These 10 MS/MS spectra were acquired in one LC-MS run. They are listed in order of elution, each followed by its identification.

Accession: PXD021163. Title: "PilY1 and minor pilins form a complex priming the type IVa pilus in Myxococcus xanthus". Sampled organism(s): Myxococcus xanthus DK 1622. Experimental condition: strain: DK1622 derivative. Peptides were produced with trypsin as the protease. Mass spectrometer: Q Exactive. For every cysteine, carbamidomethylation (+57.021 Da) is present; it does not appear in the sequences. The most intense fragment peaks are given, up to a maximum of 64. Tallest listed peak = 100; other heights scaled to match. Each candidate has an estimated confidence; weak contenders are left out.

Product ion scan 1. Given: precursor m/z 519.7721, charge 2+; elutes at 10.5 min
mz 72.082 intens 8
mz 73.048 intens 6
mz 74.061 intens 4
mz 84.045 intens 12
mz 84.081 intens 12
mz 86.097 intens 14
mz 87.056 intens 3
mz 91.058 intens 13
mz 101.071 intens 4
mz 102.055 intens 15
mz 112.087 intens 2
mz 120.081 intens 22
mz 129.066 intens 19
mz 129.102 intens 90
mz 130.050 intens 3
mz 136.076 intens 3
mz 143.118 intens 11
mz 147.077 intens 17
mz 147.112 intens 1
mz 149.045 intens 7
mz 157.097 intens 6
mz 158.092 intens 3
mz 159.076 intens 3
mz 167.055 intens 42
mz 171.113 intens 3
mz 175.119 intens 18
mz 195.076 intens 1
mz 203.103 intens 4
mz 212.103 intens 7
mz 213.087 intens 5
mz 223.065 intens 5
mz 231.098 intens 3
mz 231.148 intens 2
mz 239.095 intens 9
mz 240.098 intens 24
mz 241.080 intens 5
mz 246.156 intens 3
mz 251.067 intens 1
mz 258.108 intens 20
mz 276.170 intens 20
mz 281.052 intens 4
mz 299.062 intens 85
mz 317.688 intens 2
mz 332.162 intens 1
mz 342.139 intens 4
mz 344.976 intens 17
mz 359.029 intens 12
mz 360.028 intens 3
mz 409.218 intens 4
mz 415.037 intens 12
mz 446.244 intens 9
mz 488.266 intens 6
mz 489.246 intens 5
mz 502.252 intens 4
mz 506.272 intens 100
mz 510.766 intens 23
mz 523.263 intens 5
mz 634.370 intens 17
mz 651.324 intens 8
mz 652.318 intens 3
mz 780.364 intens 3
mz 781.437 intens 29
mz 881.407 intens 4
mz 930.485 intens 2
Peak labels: 175.119 -> y1 +R, 246.156 -> y2 +A, 409.218 -> y3 +Y, 506.272 -> y4 +P, 634.370 -> y5 +K, 317.688 -> y5++, 781.437 -> y6 +F, 258.108 -> b2 +EQ, 158.092 -> y1-NH3, 489.246 -> y4-NH3, 240.098 -> b2-H2O, 241.080 -> b2-NH3, 102.055 -> a1, 510.766 -> precursor-H2O++, 332.162 -> int. PYA, 84.045 -> immonium E-H2O, 84.081 -> immonium K-NH3, 101.071 -> immonium Q, 112.087 -> immonium R-NH3, 120.081 -> immonium F, 136.076 -> immonium Y
Candidate peptides:
* EQFKPYAR [near certain]
Modified residues: none
Share of listed intensity explained: 40%
Precursor neutral mass: 1037.530 Da
Order taken from the database: E1-Q2

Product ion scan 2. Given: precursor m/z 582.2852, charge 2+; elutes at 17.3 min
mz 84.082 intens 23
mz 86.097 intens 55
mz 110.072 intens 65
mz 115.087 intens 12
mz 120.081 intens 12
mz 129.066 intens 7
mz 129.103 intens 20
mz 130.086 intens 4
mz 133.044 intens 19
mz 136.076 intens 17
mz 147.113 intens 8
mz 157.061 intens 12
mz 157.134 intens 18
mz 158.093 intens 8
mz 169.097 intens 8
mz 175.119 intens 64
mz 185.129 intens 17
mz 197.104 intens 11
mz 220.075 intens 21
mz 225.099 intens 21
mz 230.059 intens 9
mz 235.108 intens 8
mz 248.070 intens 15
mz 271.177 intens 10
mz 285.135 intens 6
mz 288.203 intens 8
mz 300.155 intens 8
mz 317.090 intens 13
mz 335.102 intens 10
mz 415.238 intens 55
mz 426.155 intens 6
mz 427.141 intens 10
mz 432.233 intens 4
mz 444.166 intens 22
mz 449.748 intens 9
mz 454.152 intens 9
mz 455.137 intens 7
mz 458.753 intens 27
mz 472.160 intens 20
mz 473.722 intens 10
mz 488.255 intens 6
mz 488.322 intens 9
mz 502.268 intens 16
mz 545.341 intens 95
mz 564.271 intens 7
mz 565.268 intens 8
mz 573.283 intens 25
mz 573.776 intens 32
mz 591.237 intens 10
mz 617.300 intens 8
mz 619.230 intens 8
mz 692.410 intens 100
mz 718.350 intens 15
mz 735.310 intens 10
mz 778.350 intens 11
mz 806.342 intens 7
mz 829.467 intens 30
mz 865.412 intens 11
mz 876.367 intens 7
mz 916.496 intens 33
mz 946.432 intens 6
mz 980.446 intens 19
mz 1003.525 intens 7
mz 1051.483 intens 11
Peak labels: 175.119 -> y1 +R, 288.203 -> y2 +L, 488.322 -> y4 +TV, 545.341 -> y5 +G, 692.410 -> y6 +F, 829.467 -> y7 +H, 415.238 -> y7++, 916.496 -> y8 +S, 458.753 -> y8++, 1003.525 -> y9 +S, 502.268 -> y9++, 248.070 -> b2 +CS, 335.102 -> b3 +S, 472.160 -> b4 +H, 619.230 -> b5 +F, 876.367 -> b8 +GTV, 158.093 -> y1-NH3, 271.177 -> y2-NH3, 449.748 -> y8-H2O++, 230.059 -> b2-H2O, 317.090 -> b3-H2O, 454.152 -> b4-H2O, 133.044 -> a1, 220.075 -> a2, 444.166 -> a4, 591.237 -> a5, 573.283 -> precursor-H2O++, 573.776 -> precursor-NH3++, 197.104 -> int. SH-CO, 225.099 -> int. SH, 285.135 -> int. HF, 86.097 -> immonium L/I, 110.072 -> immonium H, 120.081 -> immonium F
Candidate peptides:
* CSSHFGTVLR [near certain]
Modified residues: only the fixed ones
Share of listed intensity explained: 73%
Precursor neutral mass: 1162.556 Da
Order taken from the database: T7-V8

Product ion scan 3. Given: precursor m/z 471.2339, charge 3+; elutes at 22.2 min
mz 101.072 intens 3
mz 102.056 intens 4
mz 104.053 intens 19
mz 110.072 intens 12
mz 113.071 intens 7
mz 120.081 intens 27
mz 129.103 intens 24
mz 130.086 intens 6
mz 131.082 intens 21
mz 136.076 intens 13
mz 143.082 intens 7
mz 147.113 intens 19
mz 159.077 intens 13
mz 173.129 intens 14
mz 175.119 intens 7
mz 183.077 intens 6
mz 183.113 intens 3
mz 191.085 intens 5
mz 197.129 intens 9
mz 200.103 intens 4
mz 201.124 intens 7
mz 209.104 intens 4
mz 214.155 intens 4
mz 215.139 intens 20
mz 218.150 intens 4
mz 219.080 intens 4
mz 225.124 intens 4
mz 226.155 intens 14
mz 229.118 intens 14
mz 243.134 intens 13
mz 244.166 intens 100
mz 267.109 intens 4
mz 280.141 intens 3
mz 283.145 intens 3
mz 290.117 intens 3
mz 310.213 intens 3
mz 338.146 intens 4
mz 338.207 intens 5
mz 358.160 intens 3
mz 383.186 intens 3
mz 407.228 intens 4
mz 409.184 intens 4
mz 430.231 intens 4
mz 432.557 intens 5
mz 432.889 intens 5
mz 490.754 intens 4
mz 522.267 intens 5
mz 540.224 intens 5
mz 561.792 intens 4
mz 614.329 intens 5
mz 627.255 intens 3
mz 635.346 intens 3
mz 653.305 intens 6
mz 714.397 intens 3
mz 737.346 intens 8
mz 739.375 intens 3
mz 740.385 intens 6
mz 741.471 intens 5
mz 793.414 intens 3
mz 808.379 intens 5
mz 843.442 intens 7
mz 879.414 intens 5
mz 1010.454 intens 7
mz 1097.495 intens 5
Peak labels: 147.113 -> y1 +K, 244.166 -> y2 +P, 714.397 -> y6, 843.442 -> y7 +E, 490.754 -> y8++ +H, 561.792 -> y10++ +AA, 159.077 -> b2 +AS, 290.117 -> b3 +M, 129.103 -> y1-H2O, 130.086 -> y1-NH3, 226.155 -> y2-H2O, 131.082 -> a2, 280.141 -> int. AAH, 338.146 -> int. AHE, 358.160 -> int. LED, 409.184 -> int. AAHE, 102.056 -> immonium E, 104.053 -> immonium M, 110.072 -> immonium H
Candidate peptides:
* ASMAAHELLEDPK [near certain]
Modified residues: none
Share of listed intensity explained: 48%
Precursor neutral mass: 1410.680 Da
Order taken from the database: A1-S2, L8-D11

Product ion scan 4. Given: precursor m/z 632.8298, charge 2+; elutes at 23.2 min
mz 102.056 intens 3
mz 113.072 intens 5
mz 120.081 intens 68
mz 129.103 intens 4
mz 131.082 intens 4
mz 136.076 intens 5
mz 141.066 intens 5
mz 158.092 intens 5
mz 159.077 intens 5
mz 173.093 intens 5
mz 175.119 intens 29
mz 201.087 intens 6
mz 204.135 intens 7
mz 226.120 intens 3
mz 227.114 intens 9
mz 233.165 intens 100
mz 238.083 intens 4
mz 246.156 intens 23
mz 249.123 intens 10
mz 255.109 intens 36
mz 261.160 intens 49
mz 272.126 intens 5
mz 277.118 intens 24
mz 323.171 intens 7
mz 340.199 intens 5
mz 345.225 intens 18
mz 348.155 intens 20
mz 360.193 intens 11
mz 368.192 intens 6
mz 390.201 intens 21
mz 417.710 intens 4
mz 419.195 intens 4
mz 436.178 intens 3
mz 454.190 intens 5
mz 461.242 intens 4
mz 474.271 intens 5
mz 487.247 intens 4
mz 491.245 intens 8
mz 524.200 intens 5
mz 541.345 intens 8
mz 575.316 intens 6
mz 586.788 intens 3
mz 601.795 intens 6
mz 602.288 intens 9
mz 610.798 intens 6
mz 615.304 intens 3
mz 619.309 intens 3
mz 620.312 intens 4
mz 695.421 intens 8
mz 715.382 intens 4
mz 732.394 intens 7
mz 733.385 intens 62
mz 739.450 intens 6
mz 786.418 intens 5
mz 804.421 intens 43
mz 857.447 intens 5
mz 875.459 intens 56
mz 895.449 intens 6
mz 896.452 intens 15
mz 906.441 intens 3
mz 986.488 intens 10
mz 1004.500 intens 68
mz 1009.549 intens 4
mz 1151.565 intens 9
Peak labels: 175.119 -> y1 +R, 246.156 -> y2 +A, 345.225 -> y3 +V, 474.271 -> y4 +E, 575.316 -> y5 +T, 733.385 -> y7 +TG, 804.421 -> y8 +A, 875.459 -> y9 +A, 1004.500 -> y10 +E, 1151.565 -> y11 +F, 261.160 -> b2 +IF, 390.201 -> b3 +E, 461.242 -> b4 +A, 158.092 -> y1-NH3, 786.418 -> y8-H2O, 857.447 -> y9-H2O, 986.488 -> y10-H2O, 233.165 -> a2, 131.082 -> int. TG-CO, 141.066 -> int. TG-H2O, 159.077 -> int. TG, 173.093 -> int. AT, 201.087 -> int. EA, 249.123 -> int. FE-CO, 272.126 -> int. EAA, 277.118 -> int. FE, 348.155 -> int. FEA, 419.195 -> int. FEAA, 102.056 -> immonium E, 120.081 -> immonium F
Candidate peptides:
* IFEAATGTEVAR [near certain]
Modified residues: none
Share of listed intensity explained: 75%
Precursor neutral mass: 1263.645 Da
Order taken from the database: T6-G7

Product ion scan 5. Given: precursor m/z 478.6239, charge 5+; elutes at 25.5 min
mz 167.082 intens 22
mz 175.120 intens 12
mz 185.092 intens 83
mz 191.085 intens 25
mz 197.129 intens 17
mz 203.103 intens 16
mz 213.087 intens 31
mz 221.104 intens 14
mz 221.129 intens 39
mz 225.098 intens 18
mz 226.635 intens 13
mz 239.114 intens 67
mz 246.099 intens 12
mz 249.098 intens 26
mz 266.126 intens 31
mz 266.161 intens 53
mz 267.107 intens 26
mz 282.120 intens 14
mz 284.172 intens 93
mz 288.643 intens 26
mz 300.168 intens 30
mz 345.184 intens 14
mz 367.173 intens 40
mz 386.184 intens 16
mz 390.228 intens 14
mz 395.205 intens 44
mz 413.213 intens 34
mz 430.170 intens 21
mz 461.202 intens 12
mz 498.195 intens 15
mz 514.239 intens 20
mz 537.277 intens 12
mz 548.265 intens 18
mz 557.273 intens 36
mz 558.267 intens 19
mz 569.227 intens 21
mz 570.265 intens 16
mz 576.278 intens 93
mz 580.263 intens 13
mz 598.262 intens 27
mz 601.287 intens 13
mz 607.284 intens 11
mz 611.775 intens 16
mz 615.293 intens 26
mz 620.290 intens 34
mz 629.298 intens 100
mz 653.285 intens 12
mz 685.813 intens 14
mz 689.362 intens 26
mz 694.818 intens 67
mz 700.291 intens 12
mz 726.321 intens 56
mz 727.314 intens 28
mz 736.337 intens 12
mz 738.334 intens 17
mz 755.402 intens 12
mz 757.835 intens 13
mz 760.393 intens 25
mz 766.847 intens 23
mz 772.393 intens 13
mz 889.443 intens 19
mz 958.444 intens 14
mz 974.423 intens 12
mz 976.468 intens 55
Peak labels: 284.172 -> y2 +HK, 413.213 -> y3 +E, 576.278 -> y4 +Y, 288.643 -> y4++, 689.362 -> y5 +L, 345.184 -> y5++, 760.393 -> y6 +A, 889.443 -> y7 +E, 976.468 -> y8 +S, 557.273 -> y9++ +H, 629.298 -> y11++ +GS, 694.818 -> y12++ +M, 738.334 -> y13++ +S, 766.847 -> y14++ +G, 266.161 -> y2-H2O, 395.205 -> y3-H2O, 558.267 -> y4-H2O, 548.265 -> y9-H2O++, 620.290 -> y11-H2O++, 685.813 -> y12-H2O++, 757.835 -> y14-H2O++, 213.087 -> b2-H2O, 461.202 -> b4-H2O, 598.262 -> b5-H2O, 726.321 -> b6-H2O, 203.103 -> a2, 221.104 -> int. TH-H2O, 225.098 -> int. SH, 239.114 -> int. TH, 249.098 -> int. EH-H2O, 266.126 -> int. HQ, 267.107 -> int. EH, 282.120 -> int. GSH, 367.173 -> int. THQ, 386.184 -> int. FTH, 430.170 -> int. YEH, 514.239 -> int. FTHQ
Candidate peptides:
* ETFTHQLGSMGSHSEALYEHK [near certain]
Modified residues: none
Share of listed intensity explained: 71%
Precursor neutral mass: 2388.083 Da
Order taken from the database: E1-L7, G11-S12, H20-K21

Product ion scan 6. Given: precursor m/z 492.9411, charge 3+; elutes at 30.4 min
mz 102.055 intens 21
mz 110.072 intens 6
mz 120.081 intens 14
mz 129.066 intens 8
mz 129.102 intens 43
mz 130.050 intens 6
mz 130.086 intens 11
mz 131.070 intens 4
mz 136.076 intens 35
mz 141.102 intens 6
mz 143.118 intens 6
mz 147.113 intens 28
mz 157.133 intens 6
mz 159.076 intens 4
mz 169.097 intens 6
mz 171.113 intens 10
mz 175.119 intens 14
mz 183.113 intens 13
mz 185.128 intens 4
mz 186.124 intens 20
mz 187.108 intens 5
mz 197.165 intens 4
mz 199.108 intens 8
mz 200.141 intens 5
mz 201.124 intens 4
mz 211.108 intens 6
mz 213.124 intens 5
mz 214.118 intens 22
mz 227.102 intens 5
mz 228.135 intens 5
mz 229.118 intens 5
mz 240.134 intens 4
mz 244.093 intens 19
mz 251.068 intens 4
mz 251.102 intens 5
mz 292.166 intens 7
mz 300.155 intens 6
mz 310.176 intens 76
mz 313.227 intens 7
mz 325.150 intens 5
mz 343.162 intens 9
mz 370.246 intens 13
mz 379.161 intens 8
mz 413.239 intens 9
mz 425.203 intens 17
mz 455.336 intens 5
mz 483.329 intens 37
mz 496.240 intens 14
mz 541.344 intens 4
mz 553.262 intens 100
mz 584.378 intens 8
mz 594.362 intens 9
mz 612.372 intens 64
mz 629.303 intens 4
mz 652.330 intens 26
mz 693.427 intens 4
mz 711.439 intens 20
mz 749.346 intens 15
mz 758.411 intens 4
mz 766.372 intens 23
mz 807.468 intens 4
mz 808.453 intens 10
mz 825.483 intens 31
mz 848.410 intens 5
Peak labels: 147.113 -> y1 +K, 310.176 -> y2 +Y, 425.203 -> y3 +D, 496.240 -> y4 +A, 553.262 -> y5 +G, 652.330 -> y6 +V, 766.372 -> y7 +N, 200.141 -> b2 +KA, 313.227 -> b3 +L, 370.246 -> b4 +G, 483.329 -> b5 +L, 612.372 -> b6 +E, 711.439 -> b7 +V, 825.483 -> b8 +N, 129.102 -> y1-H2O, 130.086 -> y1-NH3, 292.166 -> y2-H2O, 749.346 -> y7-NH3, 848.410 -> y8-NH3, 183.113 -> b2-NH3, 594.362 -> b6-H2O, 693.427 -> b7-H2O, 807.468 -> b8-H2O, 808.453 -> b8-NH3, 455.336 -> a5, 584.378 -> a6, 129.066 -> int. GA, 143.118 -> int. LG-CO, 157.133 -> int. AL-CO, 171.113 -> int. LG, 185.128 -> int. AL, 186.124 -> int. VN-CO, 201.124 -> int. EV-CO, 211.108 -> int. EV-H2O, 214.118 -> int. VN, 228.135 -> int. VGA, 229.118 -> int. EV, 244.093 -> int. GAD, 300.155 -> int. GLE, 325.150 -> int. EVN-H2O, 343.162 -> int. EVN, 413.239 -> int. LGLE, 102.055 -> immonium E, 136.076 -> immonium Y
Candidate peptides:
* KALGLEVNVGADYK [near certain]
Modified residues: none
Share of listed intensity explained: 87%
Precursor neutral mass: 1475.801 Da
Order taken from the database: K1-A2

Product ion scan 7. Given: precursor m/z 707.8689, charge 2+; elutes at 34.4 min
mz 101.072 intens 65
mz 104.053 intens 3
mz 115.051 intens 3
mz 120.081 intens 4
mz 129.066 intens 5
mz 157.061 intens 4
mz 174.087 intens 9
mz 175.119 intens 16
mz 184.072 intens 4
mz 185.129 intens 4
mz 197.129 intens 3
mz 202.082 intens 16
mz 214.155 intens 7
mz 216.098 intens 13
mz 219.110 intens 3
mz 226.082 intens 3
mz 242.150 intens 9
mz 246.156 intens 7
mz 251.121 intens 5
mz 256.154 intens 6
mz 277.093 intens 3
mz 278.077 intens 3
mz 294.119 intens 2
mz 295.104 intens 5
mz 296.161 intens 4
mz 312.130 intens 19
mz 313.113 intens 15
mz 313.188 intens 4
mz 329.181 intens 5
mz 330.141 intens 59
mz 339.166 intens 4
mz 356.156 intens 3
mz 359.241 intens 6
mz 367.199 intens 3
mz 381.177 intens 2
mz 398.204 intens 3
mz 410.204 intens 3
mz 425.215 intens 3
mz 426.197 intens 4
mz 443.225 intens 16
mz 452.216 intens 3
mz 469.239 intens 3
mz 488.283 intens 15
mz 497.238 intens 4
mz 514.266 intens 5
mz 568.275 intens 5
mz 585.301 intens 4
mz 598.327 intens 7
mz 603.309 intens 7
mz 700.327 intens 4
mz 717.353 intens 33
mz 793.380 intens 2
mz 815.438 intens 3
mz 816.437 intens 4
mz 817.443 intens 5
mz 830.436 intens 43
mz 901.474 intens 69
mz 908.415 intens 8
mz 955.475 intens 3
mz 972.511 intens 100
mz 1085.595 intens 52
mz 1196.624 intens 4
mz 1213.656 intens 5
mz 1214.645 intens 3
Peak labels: 175.119 -> y1 +R, 246.156 -> y2 +A, 359.241 -> y3 +L, 488.283 -> y4 +E, 603.309 -> y5 +D, 717.353 -> y6 +N, 830.436 -> y7 +L, 901.474 -> y8 +A, 972.511 -> y9 +A, 1085.595 -> y10 +L, 1213.656 -> y11 +Q, 202.082 -> b2 +NS, 330.141 -> b3 +Q, 443.225 -> b4 +L, 514.266 -> b5 +A, 585.301 -> b6 +A, 700.327 -> y6-NH3, 1196.624 -> y11-NH3, 598.327 -> y11-H2O++, 184.072 -> b2-H2O, 312.130 -> b3-H2O, 313.113 -> b3-NH3, 425.215 -> b4-H2O, 426.197 -> b4-NH3, 497.238 -> b5-NH3, 568.275 -> b6-NH3, 174.087 -> a2, 185.129 -> int. LA, 214.155 -> int. QL-CO, 216.098 -> int. SQ, 242.150 -> int. QL, 313.188 -> int. QLA, 329.181 -> int. SQL, 101.072 -> immonium Q
Candidate peptides:
* NSQLAALNDELAR [near certain]
Modified residues: none
Share of listed intensity explained: 85%
Precursor neutral mass: 1413.723 Da
Order taken from the database: N1-S2

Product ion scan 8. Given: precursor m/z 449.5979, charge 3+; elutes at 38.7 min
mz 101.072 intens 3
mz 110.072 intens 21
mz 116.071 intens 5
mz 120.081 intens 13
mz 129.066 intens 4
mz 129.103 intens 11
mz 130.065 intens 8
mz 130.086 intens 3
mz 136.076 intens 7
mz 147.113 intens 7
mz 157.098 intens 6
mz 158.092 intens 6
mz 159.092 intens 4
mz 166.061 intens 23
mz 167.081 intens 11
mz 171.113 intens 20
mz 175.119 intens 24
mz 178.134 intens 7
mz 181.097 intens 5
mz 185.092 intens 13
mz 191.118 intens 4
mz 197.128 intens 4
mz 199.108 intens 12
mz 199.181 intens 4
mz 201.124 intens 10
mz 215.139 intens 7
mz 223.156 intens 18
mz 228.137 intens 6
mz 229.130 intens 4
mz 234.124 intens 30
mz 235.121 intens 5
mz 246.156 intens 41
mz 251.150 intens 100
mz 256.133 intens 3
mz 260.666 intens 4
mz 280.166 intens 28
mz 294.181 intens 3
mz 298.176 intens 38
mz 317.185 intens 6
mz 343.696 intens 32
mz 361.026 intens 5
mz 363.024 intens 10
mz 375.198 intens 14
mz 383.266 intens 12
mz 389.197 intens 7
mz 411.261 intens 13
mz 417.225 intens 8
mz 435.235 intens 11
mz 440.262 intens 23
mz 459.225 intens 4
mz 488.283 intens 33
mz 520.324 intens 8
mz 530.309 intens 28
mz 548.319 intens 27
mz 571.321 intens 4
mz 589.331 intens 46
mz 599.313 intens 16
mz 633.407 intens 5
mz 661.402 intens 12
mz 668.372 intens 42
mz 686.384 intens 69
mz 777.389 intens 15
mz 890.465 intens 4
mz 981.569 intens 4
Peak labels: 175.119 -> y1 +R, 246.156 -> y2 +A, 375.198 -> y3 +E, 488.283 -> y4 +L, 589.331 -> y5 +T, 686.384 -> y6 +P, 343.696 -> y6++, 251.150 -> b2 +LH, 435.235 -> b4 +PS, 548.319 -> b5 +L, 661.402 -> b6 +I, 158.092 -> y1-NH3, 229.130 -> y2-NH3, 571.321 -> y5-H2O, 668.372 -> y6-H2O, 981.569 -> y9-H2O, 417.225 -> b4-H2O, 530.309 -> b5-H2O, 223.156 -> a2, 520.324 -> a5, 633.407 -> a6, 157.098 -> int. PS-CO, 167.081 -> int. PS-H2O, 171.113 -> int. PT-CO, 181.097 -> int. PT-H2O, 185.092 -> int. PS, 197.128 -> int. TL-H2O, 199.108 -> int. PT, 201.124 -> int. SL, 215.139 -> int. TL, 235.121 -> int. HP, 280.166 -> int. PSL-H2O, 298.176 -> int. PSL, 411.261 -> int. PSLI, 110.072 -> immonium H
Candidate peptides:
* LHPSLIPTLEAR [near certain]
Modified residues: none
Share of listed intensity explained: 74%
Precursor neutral mass: 1345.772 Da
Order taken from the database: L1-H2, P3-S4

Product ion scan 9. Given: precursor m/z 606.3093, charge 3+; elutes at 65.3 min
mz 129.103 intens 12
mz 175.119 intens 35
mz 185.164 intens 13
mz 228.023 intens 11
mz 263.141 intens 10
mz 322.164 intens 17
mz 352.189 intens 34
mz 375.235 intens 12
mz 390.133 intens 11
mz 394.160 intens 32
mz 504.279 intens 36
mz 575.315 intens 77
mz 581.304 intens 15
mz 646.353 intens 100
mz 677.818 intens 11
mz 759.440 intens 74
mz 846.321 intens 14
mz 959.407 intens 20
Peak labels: 175.119 -> y1 +R, 375.235 -> y3 +TV, 504.279 -> y4 +E, 575.315 -> y5 +A, 646.353 -> y6 +A, 759.440 -> y7 +L, 846.321 -> b9, 959.407 -> b10 +L, 390.133 -> int. MEE
Candidate peptides:
* GGGDVAMEELVLAAETVR [very likely]
Modified residues: none
Share of listed intensity explained: 71%
Precursor neutral mass: 1815.906 Da
Order taken from the database: G1-E9, T16-V17

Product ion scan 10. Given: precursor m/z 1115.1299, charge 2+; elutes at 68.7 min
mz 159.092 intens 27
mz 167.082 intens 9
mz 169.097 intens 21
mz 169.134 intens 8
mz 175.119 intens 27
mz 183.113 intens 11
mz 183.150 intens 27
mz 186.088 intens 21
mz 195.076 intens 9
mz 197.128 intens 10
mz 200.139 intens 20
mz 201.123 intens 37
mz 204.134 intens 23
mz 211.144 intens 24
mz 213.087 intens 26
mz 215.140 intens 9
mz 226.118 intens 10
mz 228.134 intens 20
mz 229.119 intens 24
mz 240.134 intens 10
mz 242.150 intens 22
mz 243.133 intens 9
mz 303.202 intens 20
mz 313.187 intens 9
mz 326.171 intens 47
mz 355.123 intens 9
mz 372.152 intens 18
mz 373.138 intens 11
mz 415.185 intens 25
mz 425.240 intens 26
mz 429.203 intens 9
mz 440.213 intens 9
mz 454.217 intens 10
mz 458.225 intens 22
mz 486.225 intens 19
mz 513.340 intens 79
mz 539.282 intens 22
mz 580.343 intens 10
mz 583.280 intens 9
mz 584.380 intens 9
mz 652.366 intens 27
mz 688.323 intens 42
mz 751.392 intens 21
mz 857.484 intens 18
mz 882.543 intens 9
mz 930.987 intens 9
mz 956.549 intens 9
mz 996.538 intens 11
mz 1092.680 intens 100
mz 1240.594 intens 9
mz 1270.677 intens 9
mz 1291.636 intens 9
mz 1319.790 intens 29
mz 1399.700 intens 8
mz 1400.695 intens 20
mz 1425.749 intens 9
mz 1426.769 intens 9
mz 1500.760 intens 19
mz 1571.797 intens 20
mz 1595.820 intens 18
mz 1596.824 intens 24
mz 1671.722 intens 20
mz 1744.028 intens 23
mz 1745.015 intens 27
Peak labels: 204.134 -> y2 +GK, 303.202 -> y3 +V, 513.340 -> y5 +PI, 584.380 -> y6 +A, 882.543 -> y9 +GQL, 1092.680 -> y11 +PI, 1319.790 -> y13 +NL, 1744.028 -> y17, 229.119 -> b2 +DI, 415.185 -> b4 +EG, 486.225 -> b5 +A, 583.280 -> b6 +P, 201.123 -> a2, 458.225 -> a5, 226.118 -> int. GAP, 313.187 -> int. QLA, 326.171 -> int. PID, 425.240 -> int. PIDV, 539.282 -> int. PIDVN, 580.343 -> int. PIGQLA, 652.366 -> int. PIDVNL
Candidate peptides:
* DIEGAPIDVNLPIGQLAPIVGK [near certain]
Modified residues: none
Share of listed intensity explained: 46%
Precursor neutral mass: 2228.245 Da
Order taken from the database: D1-I2, E3-G4, I7-V9, N10-L11, P12-I13, G14-L16, P18-I19, G21-K22